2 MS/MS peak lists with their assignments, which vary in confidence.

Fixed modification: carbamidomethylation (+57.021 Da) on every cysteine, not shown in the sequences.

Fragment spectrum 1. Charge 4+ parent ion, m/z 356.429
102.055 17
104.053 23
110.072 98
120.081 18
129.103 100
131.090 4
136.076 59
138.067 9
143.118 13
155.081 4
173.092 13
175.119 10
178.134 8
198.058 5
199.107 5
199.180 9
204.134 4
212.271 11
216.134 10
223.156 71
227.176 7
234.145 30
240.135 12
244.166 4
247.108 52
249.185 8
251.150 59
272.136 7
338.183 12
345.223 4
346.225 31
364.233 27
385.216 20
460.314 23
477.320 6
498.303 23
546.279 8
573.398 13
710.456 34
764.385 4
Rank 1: none found

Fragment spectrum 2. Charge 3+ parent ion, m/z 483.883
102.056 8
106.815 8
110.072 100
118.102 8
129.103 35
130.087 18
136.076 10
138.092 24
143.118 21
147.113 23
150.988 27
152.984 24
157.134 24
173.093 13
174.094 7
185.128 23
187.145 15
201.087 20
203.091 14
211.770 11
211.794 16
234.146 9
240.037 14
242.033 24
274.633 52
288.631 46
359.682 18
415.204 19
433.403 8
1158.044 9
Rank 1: no confident match

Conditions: The sample was sourced from Bacillus subtilis subsp. subtilis str. 168. The sample: strain: 168. The digesting enzyme was trypsin. These spectra were measured on Q Exactive.